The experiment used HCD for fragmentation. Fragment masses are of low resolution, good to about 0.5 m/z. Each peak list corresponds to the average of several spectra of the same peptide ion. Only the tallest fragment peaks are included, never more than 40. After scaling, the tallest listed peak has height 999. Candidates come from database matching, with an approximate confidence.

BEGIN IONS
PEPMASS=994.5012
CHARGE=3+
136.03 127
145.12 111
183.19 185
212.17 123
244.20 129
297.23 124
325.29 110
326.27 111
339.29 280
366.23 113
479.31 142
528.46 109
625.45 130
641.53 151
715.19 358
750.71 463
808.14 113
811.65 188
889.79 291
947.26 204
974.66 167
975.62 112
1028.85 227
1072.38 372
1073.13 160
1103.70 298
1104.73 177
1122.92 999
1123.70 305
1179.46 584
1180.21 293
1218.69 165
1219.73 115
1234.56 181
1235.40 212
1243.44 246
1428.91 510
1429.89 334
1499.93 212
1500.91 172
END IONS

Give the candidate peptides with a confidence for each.
* TAGGPLQITSYDYDAPIDEYGILRQPK	99%

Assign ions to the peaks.
136.03: imm. Y
145.12: a2
212.17: b3-H2O
244.20: y2
366.23: b5-H2O
479.31: b6-H2O
528.46: y4
625.45: b7
641.53: y5
715.19: y18 3+ or y12 2+
750.71: y13 2+
808.14: y14 2+
811.65: y7
889.79: y15 2+
947.26: y16 2+
974.66: y8
975.62: y8 isotope
1028.85: y17 2+
1072.38: y18 2+
1103.70: y9
1104.73: y9 isotope
1122.92: y19 2+
1179.46: y20 2+
1218.69: y10
1219.73: y10 isotope
1243.44: y21 2+
1428.91: y12
1429.89: y12 isotope
1499.93: y13
1500.91: y13 isotope